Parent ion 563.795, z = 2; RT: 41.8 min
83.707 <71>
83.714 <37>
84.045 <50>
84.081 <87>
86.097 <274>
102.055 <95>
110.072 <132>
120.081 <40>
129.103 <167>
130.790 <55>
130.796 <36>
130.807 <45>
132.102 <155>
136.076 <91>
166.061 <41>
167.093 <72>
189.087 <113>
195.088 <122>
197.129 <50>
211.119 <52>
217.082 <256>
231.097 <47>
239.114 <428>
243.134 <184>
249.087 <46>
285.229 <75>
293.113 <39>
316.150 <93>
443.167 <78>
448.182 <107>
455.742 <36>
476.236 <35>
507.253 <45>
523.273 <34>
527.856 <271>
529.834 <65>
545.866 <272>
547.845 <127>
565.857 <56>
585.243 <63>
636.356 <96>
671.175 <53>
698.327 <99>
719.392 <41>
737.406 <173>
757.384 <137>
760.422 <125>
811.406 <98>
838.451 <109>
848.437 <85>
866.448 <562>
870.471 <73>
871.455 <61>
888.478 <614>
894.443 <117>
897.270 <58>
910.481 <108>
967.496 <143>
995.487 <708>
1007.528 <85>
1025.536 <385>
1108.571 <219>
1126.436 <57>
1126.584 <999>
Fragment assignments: y1 +L at 132.10, y6 at 760.42, y7 +Q at 888.48, y8 +H at 1025.54, b2 +TH at 239.11, b4 +QR at 523.27, b5 +I at 636.36, b6 +T at 737.41, b7 +E at 866.45, b8 +E at 995.49, y2-18 at 243.13, y7-18 at 870.47, y7-17 at 871.46, y8-18 at 1007.53, b6-18 at 719.39, b7-18 at 848.44, a2 at 211.12, a7 at 838.45, a8 at 967.50, parent at 1126.58, int(TE) at 231.10, immonium E-18 at 84.05, immonium L/I at 86.10, immonium E at 102.06, immonium H at 110.07
Proposed sequence: THQRITEEL (99%)
Modifications: none
Formula: C47H79N15O17
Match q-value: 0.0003
Source protein: Interferon-induced GTP-binding protein Mx1 (MX1, P20591)
Protein positions: 349-357
Taxon: Homo sapiens
Residues whose order the peaks leave open: none
Likely interfering peptide: SEVILHHEY/2 at m/z 563.78, with b2 at 217.08, b3 at 316.15, y3 at 448.18, y4 at 585.24, y5 at 698.33, y6 at 811.41, y7 at 910.48

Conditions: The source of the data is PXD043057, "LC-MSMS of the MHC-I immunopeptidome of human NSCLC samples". Species: Homo sapiens. Experimental condition: material: lung tumor tissue; clinical group: non-small cell lung carcinoma; extract: MHC class I immunoprecipitation (W6/32), eluted peptides. These peptides were analyzed without prior protease digestion. Tandem mass spectra were obtained on orbitrap.